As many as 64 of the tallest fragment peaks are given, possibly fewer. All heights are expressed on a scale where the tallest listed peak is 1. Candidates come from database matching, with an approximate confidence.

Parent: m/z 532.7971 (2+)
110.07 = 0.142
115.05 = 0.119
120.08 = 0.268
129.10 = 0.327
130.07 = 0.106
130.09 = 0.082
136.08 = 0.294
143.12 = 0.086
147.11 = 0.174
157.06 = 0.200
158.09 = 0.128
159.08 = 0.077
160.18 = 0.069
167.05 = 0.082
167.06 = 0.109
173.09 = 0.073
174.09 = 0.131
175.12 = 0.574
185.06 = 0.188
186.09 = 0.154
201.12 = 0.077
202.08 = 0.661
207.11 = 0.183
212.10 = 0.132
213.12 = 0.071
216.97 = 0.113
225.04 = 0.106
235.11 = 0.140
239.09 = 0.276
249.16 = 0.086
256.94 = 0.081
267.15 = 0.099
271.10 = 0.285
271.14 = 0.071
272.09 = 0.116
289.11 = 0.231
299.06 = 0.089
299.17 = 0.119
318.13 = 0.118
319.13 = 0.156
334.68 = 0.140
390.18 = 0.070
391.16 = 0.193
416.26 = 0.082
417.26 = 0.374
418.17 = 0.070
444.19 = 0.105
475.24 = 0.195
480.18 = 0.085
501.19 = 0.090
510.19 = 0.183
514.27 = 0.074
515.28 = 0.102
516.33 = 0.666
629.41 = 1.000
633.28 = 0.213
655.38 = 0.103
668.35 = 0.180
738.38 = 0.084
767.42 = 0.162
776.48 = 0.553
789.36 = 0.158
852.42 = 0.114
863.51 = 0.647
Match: SNSFLVK[+114.0429]R (confident, 99%)
Formula: C46H77N15O14
Calculated monoisotopic mass: 1063.5774 Da
Precursor error: +2.1 ppm
Backbone bonds with an ion: 6 of 7
From protein: 60S ribosomal protein L28 (A0A0F7SGH5)
Observed mass: 1063.580 Da
Order taken from the database: S1-N2
Explained peaks: 120.08 [imm(F)], 158.09 [y1-NH3], 174.09 [a2], 175.12 [y1], 185.06 [b2-NH3], 202.08 [b2], 207.11 [int(SF-CO)], 235.11 [int(SF)], 271.10 [b3-H2O], 272.09 [b3-NH3], 289.11 [b3], 417.26 [y2], 418.17 [b4-H2O], 516.33 [y3], 629.41 [y4], 776.48 [y5], 863.51 [y6]
Looks chimeric with: NALVHDGLAR (2+), giving 186.09 [b2], 299.17 [b3], 416.26 [y4], 668.35 [y6], 767.42 [y7]

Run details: Origin (species): Phaffia rhodozyma. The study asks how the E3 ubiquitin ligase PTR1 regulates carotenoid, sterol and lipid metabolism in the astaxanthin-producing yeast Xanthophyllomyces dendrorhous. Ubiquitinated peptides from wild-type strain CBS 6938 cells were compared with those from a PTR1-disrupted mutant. Sample conditions: strain: CBS 6938; material: cells; time: 12 h culture; extract: K-ε-GG ubiquitin remnant peptide enrichment. The digestion used trypsin. Instrument: Q Exactive HF-X (fragmentation by HCD).